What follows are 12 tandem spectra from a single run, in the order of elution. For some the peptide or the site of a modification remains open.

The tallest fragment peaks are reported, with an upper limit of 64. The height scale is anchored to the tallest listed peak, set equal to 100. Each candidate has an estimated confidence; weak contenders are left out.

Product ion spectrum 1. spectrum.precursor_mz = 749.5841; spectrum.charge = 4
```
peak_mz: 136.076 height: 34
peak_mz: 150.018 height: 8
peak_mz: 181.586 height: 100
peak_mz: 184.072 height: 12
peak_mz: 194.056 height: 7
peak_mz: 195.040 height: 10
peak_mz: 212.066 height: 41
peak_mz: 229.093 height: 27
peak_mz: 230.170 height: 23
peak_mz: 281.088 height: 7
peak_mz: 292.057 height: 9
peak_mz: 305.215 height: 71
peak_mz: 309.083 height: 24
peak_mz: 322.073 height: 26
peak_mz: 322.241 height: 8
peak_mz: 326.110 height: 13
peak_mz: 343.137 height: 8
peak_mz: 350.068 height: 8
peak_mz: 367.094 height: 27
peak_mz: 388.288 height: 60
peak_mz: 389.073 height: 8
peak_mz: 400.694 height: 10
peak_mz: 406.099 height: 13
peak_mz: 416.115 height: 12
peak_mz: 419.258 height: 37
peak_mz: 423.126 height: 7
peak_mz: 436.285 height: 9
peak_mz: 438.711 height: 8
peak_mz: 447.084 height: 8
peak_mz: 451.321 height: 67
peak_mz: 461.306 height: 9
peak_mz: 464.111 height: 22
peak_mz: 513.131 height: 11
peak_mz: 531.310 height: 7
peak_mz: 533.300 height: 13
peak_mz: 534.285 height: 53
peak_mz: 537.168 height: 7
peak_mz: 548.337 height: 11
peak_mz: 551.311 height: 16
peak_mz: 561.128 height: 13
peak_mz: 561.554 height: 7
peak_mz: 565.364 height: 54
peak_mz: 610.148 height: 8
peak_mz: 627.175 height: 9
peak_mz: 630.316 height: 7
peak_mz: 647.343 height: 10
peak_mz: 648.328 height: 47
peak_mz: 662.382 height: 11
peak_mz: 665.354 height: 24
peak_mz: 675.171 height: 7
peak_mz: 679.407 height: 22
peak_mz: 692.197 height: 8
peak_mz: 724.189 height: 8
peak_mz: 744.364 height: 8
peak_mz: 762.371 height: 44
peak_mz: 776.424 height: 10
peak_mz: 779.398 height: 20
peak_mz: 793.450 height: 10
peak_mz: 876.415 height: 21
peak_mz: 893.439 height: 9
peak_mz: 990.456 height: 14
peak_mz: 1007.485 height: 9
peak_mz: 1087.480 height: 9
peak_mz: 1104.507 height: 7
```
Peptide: not identified

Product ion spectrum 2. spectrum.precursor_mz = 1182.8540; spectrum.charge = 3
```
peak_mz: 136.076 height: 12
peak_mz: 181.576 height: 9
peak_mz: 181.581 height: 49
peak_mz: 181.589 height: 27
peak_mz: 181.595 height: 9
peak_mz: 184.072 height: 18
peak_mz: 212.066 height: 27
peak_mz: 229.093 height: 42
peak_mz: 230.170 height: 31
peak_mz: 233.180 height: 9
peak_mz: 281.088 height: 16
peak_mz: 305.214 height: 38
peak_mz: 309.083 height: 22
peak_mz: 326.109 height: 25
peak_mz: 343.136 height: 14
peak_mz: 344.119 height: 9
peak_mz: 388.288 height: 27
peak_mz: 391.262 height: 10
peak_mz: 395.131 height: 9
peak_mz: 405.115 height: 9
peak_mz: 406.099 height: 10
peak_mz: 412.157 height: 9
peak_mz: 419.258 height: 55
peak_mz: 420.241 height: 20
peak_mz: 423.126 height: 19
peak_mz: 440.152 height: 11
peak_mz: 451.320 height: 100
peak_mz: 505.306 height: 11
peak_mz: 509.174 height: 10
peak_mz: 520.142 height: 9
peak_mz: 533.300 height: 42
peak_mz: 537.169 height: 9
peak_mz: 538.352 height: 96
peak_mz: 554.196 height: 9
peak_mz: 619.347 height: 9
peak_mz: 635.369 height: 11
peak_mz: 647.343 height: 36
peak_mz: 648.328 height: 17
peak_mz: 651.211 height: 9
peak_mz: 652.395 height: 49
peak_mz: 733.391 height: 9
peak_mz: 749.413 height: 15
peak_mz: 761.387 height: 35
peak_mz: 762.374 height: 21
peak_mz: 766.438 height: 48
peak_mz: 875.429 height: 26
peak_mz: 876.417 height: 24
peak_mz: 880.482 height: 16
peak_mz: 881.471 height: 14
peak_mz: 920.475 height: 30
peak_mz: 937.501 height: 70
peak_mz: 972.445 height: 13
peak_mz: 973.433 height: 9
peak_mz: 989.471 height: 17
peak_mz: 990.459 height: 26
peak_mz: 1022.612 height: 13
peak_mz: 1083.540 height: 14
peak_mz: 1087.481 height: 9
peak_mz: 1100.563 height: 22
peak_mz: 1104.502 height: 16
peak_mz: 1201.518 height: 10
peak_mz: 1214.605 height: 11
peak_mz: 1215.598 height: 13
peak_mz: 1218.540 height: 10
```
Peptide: [TMTpro]-NNNNNNNIDNT[Phospho]ELNGMIEEDT[Phospho]GNSK[TMTpro] - 90%
Chemical formula: C123[13C]14H224N38[15N]4O61P2S | Error: +3.9 ppm | Backbone bonds with an ion: 9 of 24 | Organism: Plasmodium falciparum
Marked peaks:
ion	m/z
intact tag	305.214
NNN internal	343.136
a1	391.262
b1	419.258
y1	451.320
a2	505.306
b2	533.300
y2	538.352
a3	619.347
y3-NH3	635.369
b3	647.343
y3	652.395
a4	733.391
b4	761.387
b5	875.429
b6-NH3	972.445
b6	989.471

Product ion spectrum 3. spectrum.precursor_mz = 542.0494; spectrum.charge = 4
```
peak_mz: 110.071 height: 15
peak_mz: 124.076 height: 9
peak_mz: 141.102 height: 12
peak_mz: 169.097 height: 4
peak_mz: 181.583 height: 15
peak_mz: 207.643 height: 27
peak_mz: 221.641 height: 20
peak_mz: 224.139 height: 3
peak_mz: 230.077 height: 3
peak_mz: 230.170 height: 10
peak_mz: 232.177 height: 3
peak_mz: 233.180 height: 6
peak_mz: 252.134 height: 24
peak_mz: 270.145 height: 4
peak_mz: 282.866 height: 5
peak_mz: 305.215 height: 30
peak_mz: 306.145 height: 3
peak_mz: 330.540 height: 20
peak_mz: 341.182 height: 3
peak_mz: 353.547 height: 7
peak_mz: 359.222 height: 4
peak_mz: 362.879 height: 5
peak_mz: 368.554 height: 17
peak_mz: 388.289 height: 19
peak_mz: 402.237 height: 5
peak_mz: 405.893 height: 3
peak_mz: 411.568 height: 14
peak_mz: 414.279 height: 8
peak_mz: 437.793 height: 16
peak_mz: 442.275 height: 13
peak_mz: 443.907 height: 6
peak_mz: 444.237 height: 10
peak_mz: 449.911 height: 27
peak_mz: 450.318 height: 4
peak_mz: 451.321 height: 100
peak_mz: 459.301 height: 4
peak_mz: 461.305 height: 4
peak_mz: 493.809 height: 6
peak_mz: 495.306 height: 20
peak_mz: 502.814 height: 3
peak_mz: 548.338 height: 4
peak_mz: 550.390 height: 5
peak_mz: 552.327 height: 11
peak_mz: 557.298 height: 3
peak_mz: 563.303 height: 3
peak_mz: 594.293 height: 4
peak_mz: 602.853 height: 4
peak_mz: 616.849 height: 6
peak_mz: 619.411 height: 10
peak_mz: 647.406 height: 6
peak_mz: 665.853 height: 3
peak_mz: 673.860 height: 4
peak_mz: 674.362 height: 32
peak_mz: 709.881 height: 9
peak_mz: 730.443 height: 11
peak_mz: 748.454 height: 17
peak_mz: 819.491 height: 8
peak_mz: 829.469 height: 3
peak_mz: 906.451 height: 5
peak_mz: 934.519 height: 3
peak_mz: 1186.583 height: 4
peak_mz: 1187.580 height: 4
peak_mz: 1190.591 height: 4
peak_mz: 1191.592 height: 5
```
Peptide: no peptide assigned

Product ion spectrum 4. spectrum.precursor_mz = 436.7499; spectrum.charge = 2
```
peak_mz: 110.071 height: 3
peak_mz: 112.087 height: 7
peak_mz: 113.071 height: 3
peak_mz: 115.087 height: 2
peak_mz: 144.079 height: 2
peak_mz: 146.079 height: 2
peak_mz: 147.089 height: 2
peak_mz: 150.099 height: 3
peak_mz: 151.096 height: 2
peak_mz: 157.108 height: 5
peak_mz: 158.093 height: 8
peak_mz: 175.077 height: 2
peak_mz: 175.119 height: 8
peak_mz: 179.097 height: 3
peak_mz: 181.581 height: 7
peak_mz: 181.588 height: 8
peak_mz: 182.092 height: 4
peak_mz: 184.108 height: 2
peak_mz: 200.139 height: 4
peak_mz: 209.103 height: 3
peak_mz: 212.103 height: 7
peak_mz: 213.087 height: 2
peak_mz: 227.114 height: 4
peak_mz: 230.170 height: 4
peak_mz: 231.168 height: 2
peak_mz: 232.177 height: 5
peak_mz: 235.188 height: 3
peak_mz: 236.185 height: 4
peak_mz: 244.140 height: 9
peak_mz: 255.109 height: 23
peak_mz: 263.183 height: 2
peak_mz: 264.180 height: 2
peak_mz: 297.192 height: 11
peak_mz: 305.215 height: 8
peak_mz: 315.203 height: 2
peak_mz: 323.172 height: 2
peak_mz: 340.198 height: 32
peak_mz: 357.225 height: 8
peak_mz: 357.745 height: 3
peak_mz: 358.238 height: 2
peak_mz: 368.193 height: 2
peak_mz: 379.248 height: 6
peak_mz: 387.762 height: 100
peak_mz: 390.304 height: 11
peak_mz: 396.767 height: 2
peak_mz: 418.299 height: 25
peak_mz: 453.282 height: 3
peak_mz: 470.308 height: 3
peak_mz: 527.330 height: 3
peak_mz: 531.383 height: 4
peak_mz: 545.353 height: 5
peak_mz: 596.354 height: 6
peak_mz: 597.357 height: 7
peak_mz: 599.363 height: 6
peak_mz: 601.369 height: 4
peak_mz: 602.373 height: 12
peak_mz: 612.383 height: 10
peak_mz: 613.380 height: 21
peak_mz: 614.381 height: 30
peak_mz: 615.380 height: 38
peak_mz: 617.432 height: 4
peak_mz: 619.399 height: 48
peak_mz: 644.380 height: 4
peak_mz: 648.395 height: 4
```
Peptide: no reliable match

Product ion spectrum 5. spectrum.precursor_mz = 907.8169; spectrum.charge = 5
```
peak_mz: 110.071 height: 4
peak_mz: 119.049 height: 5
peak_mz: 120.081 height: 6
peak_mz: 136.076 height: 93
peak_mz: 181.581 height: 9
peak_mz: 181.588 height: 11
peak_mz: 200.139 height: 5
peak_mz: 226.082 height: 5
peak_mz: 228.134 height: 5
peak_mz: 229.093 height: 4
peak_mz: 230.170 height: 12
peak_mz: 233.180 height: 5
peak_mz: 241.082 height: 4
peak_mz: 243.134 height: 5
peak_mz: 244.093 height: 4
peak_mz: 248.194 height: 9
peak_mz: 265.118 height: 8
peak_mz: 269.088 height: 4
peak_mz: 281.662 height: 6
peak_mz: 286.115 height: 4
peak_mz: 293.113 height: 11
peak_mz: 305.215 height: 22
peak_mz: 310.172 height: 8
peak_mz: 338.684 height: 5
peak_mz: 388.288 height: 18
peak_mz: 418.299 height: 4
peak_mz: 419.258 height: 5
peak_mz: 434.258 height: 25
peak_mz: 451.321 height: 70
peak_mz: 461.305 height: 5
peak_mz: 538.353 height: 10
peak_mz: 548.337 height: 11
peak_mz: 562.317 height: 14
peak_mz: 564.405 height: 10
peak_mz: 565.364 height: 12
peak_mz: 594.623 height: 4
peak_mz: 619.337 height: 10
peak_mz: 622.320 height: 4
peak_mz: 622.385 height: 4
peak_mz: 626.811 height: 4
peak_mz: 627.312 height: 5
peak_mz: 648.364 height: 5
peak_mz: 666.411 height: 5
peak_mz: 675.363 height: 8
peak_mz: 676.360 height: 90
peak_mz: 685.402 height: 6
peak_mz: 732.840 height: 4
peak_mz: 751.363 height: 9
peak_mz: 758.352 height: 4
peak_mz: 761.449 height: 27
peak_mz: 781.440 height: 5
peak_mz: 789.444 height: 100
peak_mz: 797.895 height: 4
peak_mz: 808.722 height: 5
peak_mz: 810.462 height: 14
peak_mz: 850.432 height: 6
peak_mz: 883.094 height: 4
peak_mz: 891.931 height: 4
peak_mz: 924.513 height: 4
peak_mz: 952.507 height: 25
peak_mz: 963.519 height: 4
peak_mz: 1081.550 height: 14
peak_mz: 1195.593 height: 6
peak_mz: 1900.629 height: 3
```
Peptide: unidentified

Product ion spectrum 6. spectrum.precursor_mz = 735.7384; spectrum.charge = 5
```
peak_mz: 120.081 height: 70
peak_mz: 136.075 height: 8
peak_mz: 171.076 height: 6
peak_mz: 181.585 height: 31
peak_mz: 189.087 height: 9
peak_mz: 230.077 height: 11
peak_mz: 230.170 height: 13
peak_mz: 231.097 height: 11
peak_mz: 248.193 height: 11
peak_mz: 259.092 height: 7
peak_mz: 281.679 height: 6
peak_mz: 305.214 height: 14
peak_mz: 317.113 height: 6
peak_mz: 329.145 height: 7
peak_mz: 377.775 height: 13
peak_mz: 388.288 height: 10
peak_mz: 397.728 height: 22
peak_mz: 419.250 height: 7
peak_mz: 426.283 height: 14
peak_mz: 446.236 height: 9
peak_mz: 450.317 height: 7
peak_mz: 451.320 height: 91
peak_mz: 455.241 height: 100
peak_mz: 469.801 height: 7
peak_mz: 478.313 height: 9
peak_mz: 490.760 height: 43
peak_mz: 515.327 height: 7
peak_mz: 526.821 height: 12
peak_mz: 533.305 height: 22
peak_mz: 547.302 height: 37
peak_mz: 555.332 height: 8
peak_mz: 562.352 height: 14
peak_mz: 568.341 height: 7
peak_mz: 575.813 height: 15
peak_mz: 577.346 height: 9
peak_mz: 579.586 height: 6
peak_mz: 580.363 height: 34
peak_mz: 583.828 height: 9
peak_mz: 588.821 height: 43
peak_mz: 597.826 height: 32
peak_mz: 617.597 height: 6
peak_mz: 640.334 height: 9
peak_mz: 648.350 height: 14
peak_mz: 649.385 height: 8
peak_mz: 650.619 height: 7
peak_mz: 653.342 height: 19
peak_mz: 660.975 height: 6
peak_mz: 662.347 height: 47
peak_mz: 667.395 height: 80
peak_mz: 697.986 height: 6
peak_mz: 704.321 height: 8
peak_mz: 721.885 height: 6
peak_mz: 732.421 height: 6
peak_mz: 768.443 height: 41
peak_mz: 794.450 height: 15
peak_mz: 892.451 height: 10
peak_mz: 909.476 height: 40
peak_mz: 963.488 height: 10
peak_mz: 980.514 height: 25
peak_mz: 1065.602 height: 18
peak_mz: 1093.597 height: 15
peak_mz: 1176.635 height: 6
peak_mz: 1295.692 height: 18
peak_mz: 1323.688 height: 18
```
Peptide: no peptide assigned

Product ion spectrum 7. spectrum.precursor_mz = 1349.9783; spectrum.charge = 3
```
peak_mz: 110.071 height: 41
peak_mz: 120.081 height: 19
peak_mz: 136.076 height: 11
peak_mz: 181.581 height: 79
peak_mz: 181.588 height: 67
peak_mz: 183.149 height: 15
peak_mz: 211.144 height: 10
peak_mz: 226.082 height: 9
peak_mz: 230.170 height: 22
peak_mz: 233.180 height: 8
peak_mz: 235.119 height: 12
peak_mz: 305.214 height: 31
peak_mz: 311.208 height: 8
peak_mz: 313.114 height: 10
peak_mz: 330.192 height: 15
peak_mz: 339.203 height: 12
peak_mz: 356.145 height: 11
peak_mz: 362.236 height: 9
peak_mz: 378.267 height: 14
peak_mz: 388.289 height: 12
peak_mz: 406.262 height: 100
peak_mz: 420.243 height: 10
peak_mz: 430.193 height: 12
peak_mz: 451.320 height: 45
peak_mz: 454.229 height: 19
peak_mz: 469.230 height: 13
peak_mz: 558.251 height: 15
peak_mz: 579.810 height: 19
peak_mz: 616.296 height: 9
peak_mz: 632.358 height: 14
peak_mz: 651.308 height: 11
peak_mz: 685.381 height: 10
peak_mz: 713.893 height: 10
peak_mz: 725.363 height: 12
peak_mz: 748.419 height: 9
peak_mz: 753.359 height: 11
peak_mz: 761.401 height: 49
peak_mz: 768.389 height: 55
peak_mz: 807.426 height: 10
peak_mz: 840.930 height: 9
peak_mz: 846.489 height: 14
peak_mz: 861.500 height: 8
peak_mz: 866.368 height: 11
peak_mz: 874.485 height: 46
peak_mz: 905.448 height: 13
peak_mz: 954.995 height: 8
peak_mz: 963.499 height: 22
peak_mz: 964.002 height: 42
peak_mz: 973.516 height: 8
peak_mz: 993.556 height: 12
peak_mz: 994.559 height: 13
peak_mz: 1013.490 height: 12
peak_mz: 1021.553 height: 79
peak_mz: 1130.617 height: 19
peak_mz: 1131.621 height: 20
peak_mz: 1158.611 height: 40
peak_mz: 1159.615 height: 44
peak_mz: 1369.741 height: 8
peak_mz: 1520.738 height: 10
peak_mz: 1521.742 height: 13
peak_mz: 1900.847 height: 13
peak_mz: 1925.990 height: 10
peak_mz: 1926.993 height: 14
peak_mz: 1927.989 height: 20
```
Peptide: unknown

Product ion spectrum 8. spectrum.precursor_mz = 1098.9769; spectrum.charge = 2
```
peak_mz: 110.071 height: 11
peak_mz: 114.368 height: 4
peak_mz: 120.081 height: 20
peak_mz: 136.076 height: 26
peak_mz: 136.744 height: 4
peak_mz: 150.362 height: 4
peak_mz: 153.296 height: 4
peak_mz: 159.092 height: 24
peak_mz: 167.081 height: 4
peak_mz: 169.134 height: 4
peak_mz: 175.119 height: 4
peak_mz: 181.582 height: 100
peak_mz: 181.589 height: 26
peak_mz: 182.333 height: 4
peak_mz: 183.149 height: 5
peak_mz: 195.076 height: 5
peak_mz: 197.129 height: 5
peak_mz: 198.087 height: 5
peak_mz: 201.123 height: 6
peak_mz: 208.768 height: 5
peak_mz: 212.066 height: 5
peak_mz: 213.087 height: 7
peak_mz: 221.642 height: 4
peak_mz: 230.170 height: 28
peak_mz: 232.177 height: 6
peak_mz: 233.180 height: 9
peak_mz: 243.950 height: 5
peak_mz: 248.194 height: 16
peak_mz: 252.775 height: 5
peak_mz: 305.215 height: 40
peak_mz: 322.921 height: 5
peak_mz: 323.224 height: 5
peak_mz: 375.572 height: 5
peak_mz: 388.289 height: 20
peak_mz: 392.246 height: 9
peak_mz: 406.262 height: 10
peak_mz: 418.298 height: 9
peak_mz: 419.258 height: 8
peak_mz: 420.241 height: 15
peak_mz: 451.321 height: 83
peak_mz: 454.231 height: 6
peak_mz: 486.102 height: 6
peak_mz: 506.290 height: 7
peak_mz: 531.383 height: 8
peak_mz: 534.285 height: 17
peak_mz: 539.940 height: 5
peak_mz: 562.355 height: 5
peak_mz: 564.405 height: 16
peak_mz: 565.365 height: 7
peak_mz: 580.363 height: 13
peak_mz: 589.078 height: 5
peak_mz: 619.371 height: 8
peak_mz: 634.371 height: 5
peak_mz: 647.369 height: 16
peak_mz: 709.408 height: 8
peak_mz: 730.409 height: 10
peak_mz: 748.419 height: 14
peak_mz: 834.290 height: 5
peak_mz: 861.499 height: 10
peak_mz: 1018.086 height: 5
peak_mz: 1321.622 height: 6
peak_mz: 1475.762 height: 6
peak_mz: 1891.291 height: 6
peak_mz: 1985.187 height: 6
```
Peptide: no peptide assigned

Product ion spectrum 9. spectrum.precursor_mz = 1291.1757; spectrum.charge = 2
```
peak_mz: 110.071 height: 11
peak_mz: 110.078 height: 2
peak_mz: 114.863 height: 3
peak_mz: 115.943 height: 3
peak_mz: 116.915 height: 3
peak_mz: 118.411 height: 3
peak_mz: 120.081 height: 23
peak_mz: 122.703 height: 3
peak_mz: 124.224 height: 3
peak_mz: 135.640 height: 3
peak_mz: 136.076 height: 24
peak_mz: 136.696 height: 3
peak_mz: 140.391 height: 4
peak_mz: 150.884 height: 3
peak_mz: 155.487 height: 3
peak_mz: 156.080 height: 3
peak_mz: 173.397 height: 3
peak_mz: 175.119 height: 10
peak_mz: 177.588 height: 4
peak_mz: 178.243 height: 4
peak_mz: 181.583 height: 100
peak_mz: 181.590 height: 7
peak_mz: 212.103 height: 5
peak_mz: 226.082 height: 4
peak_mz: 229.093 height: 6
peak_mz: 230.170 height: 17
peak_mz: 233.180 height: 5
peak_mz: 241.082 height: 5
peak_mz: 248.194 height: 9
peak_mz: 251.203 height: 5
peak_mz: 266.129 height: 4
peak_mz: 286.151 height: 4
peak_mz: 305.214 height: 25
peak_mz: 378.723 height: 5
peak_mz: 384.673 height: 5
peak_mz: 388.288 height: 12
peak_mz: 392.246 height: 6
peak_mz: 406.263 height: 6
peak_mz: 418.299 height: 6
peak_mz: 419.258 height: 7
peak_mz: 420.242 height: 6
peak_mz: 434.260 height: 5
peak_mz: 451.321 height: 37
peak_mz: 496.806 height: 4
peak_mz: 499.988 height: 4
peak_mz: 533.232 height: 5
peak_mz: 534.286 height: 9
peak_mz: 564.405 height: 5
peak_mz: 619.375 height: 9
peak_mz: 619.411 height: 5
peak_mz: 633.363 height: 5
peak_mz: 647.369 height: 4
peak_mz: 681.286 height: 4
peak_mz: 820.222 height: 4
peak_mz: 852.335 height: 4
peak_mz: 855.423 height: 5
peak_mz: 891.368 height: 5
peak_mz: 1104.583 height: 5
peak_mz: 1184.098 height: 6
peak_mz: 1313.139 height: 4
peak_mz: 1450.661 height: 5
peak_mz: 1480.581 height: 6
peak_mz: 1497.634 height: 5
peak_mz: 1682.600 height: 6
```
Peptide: not identified

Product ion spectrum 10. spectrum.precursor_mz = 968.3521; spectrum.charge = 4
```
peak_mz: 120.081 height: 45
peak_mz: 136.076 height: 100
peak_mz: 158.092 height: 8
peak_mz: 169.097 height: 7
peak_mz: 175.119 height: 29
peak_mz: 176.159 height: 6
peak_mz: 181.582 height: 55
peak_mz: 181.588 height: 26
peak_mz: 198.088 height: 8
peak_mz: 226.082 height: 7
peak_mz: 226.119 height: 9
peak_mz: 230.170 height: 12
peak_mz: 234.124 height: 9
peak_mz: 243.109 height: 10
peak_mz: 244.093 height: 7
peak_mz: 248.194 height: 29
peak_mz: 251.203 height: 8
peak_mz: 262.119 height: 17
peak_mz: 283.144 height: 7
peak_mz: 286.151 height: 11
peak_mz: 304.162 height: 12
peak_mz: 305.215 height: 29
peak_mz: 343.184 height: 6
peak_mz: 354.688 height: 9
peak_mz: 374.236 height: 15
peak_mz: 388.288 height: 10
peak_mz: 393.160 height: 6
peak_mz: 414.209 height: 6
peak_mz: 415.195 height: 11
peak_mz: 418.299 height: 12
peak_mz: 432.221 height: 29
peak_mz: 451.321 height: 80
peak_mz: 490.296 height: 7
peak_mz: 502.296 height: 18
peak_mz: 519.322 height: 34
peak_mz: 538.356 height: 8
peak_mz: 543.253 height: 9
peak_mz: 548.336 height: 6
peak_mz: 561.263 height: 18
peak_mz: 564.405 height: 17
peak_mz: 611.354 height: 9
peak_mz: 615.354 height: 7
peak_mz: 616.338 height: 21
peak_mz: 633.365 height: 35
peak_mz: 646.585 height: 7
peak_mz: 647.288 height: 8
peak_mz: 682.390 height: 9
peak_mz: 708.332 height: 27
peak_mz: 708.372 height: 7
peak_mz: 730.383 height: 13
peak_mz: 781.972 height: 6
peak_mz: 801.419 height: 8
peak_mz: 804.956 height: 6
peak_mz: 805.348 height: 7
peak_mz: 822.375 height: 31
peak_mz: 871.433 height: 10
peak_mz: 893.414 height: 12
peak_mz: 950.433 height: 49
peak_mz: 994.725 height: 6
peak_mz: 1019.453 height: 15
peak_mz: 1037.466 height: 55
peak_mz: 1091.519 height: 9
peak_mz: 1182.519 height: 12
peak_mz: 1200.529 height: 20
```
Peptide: none found

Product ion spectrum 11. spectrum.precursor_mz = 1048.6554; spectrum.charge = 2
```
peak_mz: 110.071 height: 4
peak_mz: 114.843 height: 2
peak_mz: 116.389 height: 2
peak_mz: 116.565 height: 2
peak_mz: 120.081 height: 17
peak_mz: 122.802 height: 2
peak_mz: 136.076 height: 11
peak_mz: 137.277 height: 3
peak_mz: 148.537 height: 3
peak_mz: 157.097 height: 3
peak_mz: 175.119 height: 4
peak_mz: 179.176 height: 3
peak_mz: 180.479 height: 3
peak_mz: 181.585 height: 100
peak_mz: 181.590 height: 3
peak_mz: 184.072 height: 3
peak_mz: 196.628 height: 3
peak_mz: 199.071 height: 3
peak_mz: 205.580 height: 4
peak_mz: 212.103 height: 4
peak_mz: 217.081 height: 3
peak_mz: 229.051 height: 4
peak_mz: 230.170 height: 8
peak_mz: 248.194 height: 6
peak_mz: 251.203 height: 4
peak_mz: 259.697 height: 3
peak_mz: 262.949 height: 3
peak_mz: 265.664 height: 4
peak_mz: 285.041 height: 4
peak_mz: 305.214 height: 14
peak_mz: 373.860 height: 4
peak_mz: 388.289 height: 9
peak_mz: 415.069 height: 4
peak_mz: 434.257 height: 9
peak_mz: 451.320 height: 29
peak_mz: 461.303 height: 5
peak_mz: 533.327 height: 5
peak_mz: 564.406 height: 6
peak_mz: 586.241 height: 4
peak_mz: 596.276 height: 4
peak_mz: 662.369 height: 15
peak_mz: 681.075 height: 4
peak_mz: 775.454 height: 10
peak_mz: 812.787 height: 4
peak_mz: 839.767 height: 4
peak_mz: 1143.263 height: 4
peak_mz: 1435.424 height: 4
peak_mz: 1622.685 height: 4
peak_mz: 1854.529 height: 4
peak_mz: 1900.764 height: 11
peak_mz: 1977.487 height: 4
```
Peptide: no confident match

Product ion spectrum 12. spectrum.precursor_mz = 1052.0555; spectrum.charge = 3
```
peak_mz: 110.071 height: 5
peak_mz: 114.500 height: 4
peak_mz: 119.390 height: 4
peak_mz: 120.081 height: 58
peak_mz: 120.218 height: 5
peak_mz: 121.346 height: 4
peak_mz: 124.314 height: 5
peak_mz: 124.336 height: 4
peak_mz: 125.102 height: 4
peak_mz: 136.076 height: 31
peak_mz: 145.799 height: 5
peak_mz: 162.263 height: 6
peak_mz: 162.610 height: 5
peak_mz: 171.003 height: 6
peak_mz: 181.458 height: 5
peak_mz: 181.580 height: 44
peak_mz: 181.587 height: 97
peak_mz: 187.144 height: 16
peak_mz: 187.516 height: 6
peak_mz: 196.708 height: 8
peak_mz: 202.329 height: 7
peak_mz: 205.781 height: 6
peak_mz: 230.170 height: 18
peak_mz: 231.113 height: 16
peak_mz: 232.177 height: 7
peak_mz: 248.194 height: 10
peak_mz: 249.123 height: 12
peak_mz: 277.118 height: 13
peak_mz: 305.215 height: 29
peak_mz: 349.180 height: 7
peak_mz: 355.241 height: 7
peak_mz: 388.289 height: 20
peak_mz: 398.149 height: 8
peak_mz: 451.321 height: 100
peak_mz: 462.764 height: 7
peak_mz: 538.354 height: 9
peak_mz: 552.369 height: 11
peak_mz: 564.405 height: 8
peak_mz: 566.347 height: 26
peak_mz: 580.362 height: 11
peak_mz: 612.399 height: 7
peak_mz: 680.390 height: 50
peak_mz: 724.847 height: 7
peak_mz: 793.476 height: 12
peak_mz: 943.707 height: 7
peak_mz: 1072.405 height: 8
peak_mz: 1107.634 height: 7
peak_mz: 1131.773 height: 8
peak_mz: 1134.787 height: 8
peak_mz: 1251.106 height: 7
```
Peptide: no reliable match

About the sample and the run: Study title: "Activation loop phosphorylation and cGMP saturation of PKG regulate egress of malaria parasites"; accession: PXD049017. Sample: Plasmodium falciparum 3D7. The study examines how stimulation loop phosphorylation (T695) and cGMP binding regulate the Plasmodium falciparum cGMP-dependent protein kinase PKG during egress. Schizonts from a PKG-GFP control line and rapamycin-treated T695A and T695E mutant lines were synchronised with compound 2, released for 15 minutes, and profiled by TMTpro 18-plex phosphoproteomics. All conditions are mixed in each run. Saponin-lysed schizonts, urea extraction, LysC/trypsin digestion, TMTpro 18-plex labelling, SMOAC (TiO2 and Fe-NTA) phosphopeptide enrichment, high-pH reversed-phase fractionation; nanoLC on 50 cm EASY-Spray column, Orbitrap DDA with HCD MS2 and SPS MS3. Sample details: strain: 3D7; material: schizonts; treatment: compound 2 for 2 h then washout for 15 min; extract: phosphopeptides (SMOAC TiO2 and Fe-NTA), high pH reversed-phase fraction; tmt mix: PKG-GFP control, pkg T695A and pkg T695E lines (rapamycin treated), 3 biological x 2 technical replicates; fraction: 4. Cleaved with trypsin. Acquired on Orbitrap Eclipse with HCD.